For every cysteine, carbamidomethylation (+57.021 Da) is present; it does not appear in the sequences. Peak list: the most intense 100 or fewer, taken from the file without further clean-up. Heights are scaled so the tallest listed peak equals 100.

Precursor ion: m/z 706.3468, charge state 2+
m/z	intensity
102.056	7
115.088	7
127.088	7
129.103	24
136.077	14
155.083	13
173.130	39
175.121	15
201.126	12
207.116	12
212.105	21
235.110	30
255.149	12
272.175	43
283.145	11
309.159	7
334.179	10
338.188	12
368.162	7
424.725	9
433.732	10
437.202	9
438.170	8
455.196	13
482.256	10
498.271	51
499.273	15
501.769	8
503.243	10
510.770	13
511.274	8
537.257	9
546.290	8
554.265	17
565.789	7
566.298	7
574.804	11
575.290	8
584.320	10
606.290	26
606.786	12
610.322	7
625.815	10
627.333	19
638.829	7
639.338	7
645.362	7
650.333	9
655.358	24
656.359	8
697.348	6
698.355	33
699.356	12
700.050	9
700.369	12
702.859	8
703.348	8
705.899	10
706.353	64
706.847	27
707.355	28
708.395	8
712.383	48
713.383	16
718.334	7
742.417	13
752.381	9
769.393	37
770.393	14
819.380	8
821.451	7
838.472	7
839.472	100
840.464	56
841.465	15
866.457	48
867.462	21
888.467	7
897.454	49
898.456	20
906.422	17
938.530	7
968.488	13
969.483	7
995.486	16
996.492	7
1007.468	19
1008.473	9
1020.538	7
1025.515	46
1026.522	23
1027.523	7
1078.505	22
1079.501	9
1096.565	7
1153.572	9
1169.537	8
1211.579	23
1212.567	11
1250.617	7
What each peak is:
- 175.12: y1
- 503.24: y4
- 718.33: y6
- 819.38: y7
- 906.42: y8
- 1007.47: y9
- 1078.51: y10
- 235.11: b2
- 334.18: b3
- 575.29: b6-18
- 207.12: a2
- 136.08: Imm-Y
- 1008.47: y9 isotope
- 1079.50: y10 isotope
Best hit: YAVATSTNTPCAR
Est. probability: 0.90
Theoretical neutral mass: 1410.6562 Da
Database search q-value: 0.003
Protein: Cleavage and polyadenylation specificity factor subunit 1 (CPSF1, Q10570)
Measured neutral mass: 1410.679 Da
Residues whose order the peaks leave open: Y1-A2, N8-T9, P10-A12

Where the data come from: Sample from Homo sapiens. The sample: strain: HK-2; material: cells. The digest was prepared with trypsin. Instrument: Q Exactive; fragmentation: HCD.